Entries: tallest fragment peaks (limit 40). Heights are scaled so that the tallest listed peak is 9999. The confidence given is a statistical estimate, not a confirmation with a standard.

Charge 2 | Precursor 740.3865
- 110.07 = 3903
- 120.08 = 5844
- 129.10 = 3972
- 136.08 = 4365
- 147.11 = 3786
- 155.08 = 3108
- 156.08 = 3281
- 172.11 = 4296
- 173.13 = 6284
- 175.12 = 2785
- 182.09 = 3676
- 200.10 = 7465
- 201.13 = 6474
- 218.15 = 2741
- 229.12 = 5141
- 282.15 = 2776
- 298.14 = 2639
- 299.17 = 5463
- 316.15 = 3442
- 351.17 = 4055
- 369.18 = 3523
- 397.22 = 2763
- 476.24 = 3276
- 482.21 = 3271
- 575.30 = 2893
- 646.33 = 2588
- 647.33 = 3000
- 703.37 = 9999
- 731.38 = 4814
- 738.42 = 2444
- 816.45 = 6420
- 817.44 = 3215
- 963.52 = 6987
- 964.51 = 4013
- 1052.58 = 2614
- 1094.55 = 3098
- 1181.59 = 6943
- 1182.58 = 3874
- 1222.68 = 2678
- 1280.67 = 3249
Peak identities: {"147.11": "y1", "218.15": "y2", "476.24": "y4", "575.30": "y5", "703.37": "y7", "816.45": "y8", "963.52": "y9", "1094.55": "y10", "1181.59": "y11", "1280.67": "y12", "200.10": "b2", "299.17": "b3", "129.10": "y1-H2O", "201.13": "y2-NH3", "182.09": "b2-H2O", "282.15": "b3-NH3", "369.18": "b4-NH3", "172.11": "a2", "731.38": "precursor-H2O^2+", "229.12": "internal-VE", "120.08": "immonium F"}
Plausible peptides: {"QAVSMFLGAVEEAK": "very high"}
Elemental formula: C65H106N16O21S; Theoretical neutral mass: 1478.7439 Da; Precursor error: +9.8 ppm; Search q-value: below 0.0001; Species: Homo sapiens; Residues whose order the peaks leave open: Q1-A2, G8-A9

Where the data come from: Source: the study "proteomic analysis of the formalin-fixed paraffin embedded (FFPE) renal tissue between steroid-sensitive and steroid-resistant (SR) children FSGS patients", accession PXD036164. The sample was prepared from Homo sapiens. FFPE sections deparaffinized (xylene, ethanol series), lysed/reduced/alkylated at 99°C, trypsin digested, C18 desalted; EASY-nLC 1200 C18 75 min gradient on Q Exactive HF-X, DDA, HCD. Sample conditions: material: kidney biopsy, formalin-fixed paraffin-embedded; clinical group: focal segmental glomerulosclerosis (children). The digest was prepared with trypsin. Peptide fragmentation: HCD.